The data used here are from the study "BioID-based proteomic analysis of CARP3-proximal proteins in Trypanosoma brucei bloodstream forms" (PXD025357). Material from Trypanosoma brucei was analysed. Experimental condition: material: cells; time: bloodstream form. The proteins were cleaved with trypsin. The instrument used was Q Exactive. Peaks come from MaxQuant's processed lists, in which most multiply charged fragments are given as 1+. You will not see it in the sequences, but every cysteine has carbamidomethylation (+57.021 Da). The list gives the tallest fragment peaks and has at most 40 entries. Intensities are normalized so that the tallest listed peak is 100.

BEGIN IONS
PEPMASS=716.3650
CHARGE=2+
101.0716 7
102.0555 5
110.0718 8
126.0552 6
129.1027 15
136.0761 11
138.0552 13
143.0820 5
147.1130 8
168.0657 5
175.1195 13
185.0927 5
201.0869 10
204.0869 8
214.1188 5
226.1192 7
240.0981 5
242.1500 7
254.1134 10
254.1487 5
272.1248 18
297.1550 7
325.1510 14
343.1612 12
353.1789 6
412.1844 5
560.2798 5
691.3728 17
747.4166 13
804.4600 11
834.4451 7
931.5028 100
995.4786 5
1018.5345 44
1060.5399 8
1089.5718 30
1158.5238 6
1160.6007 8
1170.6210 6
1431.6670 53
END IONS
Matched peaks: y8 at 931.5028; y9 at 1018.5345; y10 at 1089.5718; b3 at 272.1248; b4-18 at 325.1510; y1 at 175.1195; y6 at 747.4166; b4 at 343.1612; imm(Y) at 136.0761; b3-18 at 254.1134; b2 at 201.0869; y11 at 1160.6007; imm(Q) at 101.0716; y7 at 834.4451; internal LQ at 242.1500; internal AA at 143.0820; a1 at 102.0555; internal SP at 185.0927; internal AAA at 214.1188
Peptide call: EAAAASPSPYALQR
Chance of being right: 99%
Chemical formula: C62H98N18O21
Error: +0.0 ppm
Explained intensity: 61%
Bonds covered: 8 of 13
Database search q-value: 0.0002
Species: Trypanosoma brucei